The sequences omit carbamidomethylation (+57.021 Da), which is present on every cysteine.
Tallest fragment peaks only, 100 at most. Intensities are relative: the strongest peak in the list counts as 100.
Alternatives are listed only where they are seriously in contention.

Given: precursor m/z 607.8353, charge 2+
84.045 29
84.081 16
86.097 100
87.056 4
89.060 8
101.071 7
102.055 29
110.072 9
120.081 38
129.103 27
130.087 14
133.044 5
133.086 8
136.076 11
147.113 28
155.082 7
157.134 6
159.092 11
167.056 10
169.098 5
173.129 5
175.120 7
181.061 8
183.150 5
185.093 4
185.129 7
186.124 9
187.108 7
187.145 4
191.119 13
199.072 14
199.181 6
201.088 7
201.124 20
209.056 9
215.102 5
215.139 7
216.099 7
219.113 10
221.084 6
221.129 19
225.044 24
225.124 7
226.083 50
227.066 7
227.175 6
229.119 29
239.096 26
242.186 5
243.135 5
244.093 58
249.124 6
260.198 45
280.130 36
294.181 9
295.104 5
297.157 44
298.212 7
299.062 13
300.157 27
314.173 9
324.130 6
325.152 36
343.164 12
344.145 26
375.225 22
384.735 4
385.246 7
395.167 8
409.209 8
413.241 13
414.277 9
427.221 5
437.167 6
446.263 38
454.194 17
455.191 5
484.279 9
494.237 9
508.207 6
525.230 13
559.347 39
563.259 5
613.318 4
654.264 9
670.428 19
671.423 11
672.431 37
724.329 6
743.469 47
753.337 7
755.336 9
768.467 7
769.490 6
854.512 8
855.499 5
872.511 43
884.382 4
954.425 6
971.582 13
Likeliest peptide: ENVEALIADLK, probability 99%
Mods: none; Monoisotopic mass: 1213.6554 Da; Matched intensity: 58%; Backbone bonds with an ion: 9 of 10; Measured neutral mass: 1213.656 Da; Residues the ladder does not order: E1-N2
Matched peaks: immonium L/I at 86.097, b2 at 244.093, b2-18 at 226.083, y7 at 743.469, y2 at 260.198, y8 at 872.511, y5 at 559.347, y4 at 446.263, y6 at 672.431, b3-18 at 325.152, a1 at 102.055, immonium E-18 at 84.045, int(VE) at 229.119, y1 at 147.113, int(VEA) at 300.157, y1-18 at 129.103, y3 at 375.225, int(VE-28) at 201.124, b4-18 at 454.194, immonium K-17 at 84.081, y1-17 at 130.087, int(VEAL) at 413.241, y9 at 971.582, b5-18 at 525.230, b3 at 343.164, int(EAL) at 314.173, int(AL) at 185.129, b2-17 at 227.066, a2 at 216.099, int(EA) at 201.088, int(ALI) at 298.212, int(LI-28) at 199.181, int(LI) at 227.175, int(AL-28) at 157.134, y2-18 at 242.186, immonium N at 87.056

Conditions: Enzyme: trypsin. MS instrument: Q Exactive | fragmentation: HCD.